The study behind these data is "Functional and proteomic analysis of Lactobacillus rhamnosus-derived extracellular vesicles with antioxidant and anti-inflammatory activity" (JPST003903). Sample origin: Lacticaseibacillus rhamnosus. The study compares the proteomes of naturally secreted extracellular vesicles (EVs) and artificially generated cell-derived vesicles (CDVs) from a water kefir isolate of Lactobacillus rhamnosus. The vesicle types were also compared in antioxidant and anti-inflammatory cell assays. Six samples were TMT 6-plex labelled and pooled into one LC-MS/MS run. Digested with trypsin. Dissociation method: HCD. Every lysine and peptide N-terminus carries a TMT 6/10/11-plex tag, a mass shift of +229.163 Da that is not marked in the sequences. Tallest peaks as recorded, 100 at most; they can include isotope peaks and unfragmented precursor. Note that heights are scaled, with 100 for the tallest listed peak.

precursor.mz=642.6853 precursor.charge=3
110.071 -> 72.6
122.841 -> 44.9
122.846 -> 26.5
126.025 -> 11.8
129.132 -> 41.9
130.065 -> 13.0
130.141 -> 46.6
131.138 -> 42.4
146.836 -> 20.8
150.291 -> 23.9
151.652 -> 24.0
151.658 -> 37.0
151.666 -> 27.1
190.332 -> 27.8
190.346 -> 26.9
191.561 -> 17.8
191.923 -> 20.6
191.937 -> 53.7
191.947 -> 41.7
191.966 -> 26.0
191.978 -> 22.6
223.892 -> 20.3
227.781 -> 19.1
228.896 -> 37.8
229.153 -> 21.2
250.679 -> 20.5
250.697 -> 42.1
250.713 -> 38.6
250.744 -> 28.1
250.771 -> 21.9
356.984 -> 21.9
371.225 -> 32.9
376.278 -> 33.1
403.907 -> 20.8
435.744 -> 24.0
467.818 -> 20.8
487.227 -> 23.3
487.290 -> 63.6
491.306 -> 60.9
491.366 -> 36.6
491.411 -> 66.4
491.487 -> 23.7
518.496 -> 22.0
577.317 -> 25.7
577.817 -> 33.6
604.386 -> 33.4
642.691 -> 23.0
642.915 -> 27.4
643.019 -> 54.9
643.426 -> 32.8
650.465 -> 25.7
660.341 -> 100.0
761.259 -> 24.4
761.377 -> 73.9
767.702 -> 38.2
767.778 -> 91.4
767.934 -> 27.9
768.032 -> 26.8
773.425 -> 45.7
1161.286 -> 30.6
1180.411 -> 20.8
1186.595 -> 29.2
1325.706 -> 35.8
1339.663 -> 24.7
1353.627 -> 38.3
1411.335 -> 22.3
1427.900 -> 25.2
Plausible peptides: {"TDVDLPWEHLDK": "99%"}
Error: +2.1 ppm
Share of listed intensity explained: 26%
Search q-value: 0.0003
Neutral mass: 1925.034 Da
Stretches of unproven order: T1-D4, P6-W7
Marked peaks: {"110.071": "imm H", "129.132": "reporter", "130.141": "reporter", "131.138": "reporter", "371.225": "y4^2+", "376.278": "y1", "435.744": "y5^2+", "491.306": "y2", "577.317": "y7^2+", "577.817": "y7^2+ 13C", "604.386": "y3", "660.341": "b4", "773.425": "b5"}